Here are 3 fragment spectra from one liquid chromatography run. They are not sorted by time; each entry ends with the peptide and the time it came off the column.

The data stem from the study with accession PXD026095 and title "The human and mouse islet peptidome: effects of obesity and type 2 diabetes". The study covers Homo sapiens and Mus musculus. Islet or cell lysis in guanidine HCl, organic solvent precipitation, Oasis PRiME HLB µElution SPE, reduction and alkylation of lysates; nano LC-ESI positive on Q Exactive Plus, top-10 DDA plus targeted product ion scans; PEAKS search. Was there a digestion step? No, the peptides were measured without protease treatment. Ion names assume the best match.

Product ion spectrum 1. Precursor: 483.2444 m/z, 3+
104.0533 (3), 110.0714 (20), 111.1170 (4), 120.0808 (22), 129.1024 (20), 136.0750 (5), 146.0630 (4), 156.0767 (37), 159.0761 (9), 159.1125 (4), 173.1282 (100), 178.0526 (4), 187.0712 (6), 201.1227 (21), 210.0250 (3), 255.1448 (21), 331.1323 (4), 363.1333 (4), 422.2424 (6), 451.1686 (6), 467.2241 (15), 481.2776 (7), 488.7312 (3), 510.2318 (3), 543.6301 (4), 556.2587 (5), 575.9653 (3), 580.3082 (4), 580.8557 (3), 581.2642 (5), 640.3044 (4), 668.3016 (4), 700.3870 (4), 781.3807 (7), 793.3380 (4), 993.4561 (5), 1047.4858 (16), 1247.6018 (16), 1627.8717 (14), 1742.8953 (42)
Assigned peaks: 156.0767: y1, 255.1448: y2, 467.2241: y4, 580.3082: y5, 488.7312: y9++, 1047.4858: y10, 1247.6018: y12, 201.1227: b2, 173.1282: a2, 159.0761: int. AD-CO, 187.0712: int. AD, 110.0714: Imm-H
First choice: SLSLADSGHLPDVH
Confidence in the match: confident, 99%
Other possibilities: n/a
tR = 43.3 min

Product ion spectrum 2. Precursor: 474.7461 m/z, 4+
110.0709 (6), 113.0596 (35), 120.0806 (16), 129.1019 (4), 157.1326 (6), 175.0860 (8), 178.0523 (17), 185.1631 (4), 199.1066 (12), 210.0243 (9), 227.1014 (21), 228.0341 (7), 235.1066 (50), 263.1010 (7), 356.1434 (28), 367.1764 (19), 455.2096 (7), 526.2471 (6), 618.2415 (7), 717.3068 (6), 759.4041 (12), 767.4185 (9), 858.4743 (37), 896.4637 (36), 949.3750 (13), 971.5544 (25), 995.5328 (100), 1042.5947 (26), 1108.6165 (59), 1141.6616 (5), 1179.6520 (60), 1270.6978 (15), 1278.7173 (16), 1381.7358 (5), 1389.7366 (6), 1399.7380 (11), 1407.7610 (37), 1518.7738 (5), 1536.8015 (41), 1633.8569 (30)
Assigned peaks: 767.4185: y6, 896.4637: y7, 995.5328: y8, 1108.6165: y9, 1179.6520: y10, 1278.7173: y11, 1407.7610: y12, 1536.8015: y13, 1633.8569: y14, 263.1010: b2, 618.2415: b5, 717.3068: b6, 235.1066: a2, 199.1066: int. PE-CO, 227.1014: int. PE, 356.1434: int. PEE, 455.2096: int. PEEV, 526.2471: int. PEEVA, 110.0709: Imm-H, 120.0806: Imm-F
First choice: DFPEEVAIVEELGRRH
Confidence in the match: confident, 99%
Other possibilities: n/a
tR = 57.2 min

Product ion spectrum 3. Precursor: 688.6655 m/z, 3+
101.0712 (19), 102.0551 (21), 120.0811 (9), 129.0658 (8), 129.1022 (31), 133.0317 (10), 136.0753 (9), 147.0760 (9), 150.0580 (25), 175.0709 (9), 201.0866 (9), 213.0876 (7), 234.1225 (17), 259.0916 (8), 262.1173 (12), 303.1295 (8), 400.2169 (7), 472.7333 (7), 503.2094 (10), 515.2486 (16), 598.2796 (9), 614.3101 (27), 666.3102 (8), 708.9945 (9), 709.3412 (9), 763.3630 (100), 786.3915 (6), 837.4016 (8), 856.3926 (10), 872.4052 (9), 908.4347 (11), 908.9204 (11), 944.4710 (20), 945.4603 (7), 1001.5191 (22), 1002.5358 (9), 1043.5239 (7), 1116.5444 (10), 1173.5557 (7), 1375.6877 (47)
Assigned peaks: 150.0580: y1, 666.3102: y6, 763.3630: y7, 945.4603: y17++, 175.0709: b2, 303.1295: b3, 503.2094: b5, 944.4710: b9, 472.7333: b9++, 908.4347: b17++, 837.4016: y15-NH3++, 598.2796: b6-H2O, 147.0760: a2, 201.0866: int. AE, 259.0916: int. EE, 400.2169: int. PSSK, 515.2486: int. PSSKD, 614.3101: int. PSSKDV, 101.0712: Imm-Q, 102.0551: Imm-E
First choice: SSQAELKEAVEEPSSKDVM
Confidence in the match: confident, 99%
Other possibilities: n/a
tR = 39.8 min